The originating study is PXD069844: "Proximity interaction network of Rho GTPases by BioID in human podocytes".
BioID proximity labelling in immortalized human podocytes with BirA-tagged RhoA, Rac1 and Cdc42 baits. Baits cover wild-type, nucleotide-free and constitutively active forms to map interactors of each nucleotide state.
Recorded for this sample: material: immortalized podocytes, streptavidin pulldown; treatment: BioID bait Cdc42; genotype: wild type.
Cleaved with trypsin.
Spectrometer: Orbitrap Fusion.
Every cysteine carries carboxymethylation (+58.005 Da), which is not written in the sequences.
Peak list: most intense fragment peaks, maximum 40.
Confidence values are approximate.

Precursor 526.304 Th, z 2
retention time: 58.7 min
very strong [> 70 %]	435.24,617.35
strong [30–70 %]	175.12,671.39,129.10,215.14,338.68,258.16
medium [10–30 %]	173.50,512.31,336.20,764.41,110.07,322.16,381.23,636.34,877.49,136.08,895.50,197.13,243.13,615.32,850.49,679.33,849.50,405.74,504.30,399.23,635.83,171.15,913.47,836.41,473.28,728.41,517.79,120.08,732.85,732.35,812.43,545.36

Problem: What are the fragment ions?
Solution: 175.12 is y1 | 473.28 is y4 | 671.39 is y6 | 336.20 is y6^2 | 381.23 is b3 | 764.41 is b7 | 877.49 is b8 | 405.74 is y7-NH3^2 | 197.13 is a2 | 849.50 is a8 | 517.79 is p-NH3^2

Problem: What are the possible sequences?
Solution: (-17.03)-QLRPTGQLR - 0.99

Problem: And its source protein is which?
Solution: SH3 and PX domain-containing protein 2A (SH3PXD2A, Q5TCZ1), residues 781 to 789.